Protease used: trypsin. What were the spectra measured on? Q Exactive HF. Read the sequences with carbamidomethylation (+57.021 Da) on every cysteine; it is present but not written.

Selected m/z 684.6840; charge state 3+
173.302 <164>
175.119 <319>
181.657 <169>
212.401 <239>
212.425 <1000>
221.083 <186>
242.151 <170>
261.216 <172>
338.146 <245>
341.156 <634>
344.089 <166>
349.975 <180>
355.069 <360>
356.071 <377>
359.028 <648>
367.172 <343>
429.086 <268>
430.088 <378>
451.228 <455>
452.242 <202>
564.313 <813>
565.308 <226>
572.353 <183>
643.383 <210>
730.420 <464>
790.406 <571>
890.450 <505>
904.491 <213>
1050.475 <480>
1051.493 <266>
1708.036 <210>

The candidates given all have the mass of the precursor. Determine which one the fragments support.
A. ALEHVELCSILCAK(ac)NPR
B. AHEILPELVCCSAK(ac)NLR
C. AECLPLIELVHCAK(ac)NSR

Answer: B
How many b and y ions match? 2 for A, 11 for B and 1 for C.

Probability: 99%
Matched peaks: 175.12 = y1, 242.15 = int. AK(ac), 338.15 = b3, 451.23 = b4, 452.24 = b8^2, 564.31 = b5, 572.35 = y4, 643.38 = y5, 730.42 = y6, 790.41 = b7, 890.45 = y7, 1050.48 = y8